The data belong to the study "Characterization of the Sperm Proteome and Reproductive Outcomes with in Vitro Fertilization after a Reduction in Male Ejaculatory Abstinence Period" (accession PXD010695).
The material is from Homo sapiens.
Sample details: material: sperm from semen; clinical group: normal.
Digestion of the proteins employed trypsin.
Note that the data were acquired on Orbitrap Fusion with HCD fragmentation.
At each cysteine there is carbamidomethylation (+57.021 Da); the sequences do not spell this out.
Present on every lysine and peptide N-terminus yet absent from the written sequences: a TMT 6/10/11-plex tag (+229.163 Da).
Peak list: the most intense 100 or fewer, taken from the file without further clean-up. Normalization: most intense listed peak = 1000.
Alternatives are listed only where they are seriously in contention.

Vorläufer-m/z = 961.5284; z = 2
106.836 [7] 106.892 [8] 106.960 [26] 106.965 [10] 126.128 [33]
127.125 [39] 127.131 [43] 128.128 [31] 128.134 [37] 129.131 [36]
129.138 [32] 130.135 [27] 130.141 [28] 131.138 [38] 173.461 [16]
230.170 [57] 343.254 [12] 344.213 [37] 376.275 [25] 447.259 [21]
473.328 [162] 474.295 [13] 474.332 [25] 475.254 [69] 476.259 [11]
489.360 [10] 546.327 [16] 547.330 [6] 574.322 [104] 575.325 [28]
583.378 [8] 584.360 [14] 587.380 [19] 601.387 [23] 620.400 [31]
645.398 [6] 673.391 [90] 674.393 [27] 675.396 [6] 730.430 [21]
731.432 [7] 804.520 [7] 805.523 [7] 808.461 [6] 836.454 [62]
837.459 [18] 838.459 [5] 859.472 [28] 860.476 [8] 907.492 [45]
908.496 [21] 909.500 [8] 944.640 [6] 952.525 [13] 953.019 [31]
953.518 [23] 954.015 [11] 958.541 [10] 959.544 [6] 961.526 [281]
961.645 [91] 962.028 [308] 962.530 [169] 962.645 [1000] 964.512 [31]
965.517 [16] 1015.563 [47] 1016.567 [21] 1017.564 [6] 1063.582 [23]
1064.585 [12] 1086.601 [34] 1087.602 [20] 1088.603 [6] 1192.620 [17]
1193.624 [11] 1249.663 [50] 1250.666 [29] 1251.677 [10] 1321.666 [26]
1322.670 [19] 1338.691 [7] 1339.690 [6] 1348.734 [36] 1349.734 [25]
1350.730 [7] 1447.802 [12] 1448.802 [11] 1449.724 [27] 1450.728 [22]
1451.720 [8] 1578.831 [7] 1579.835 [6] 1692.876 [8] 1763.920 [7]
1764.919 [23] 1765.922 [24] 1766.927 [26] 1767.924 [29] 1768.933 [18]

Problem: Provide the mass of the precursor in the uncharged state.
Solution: Evaluating 2 × (m/z − 1.00728) gives 1921.042 Da.

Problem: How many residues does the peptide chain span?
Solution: 13 residues in total.

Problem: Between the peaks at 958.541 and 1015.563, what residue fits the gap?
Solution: The interval measures 57.022 and matches glycine (G), residue mass 57.021.

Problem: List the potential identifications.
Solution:
  NMVVYAGVEEQPK (99%)

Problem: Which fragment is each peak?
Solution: 126.128 reporter, 127.125 reporter, 127.131 reporter, 128.128 reporter, 128.134 reporter, 129.131 reporter, 129.138 reporter, 130.135 reporter, 130.141 reporter, 131.138 reporter, 230.170 cleaved tag, 344.213 b1+, 376.275 y1+, 447.259 a2+, 473.328 y2+, 474.332 y2+ M+1, 475.254 b2+, 476.259 b2+ M+1, 546.327 a3+, 547.330 a3+ M+1, 574.322 b3+, 575.325 b3+ M+1, 583.378 y3-H2O+, 584.360 y3-NH3+, 601.387 y3+, 645.398 a4+, 673.391 b4+, 674.393 b4+ M+1, 675.396 b4+ M+2, 730.430 y4+, 731.432 y4+ M+1, 808.461 a5+, 836.454 b5+, 837.459 b5+ M+1, 838.459 b5+ M+2, 859.472 y5+, 860.476 y5+ M+1, 907.492 b6+, 908.496 b6+ M+1, 909.500 b6+ M+2, 952.525 parent-H2O++, 953.019 parent-NH3++, 953.518 parent-NH3++ M+1, 954.015 parent-NH3++ M+2, 958.541 y6+, 959.544 y6+ M+1, 961.526 parent++, 962.028 parent++ M+1, 962.530 parent++ M+2, 964.512 b7+, 965.517 b7+ M+1, 1015.563 y7+, 1016.567 y7+ M+1, 1017.564 y7+ M+2, 1063.582 b8+, 1064.585 b8+ M+1, 1086.601 y8+, 1087.602 y8+ M+1, 1088.603 y8+ M+2, 1192.620 b9+, 1193.624 b9+ M+1, 1249.663 y9+, 1250.666 y9+ M+1, 1251.677 y9+ M+2, 1321.666 b10+, 1322.670 b10+ M+1, 1348.734 y10+, 1349.734 y10+ M+1, 1350.730 y10+ M+2, 1447.802 y11+, 1448.802 y11+ M+1, 1449.724 b11+, 1450.728 b11+ M+1, 1451.720 b11+ M+2, 1578.831 y12+, 1579.835 y12+ M+1

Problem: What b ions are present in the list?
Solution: b1, b2, b3, b4, b5, b6, b7, b8, b9, b10 and b11.

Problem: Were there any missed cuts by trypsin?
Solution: No.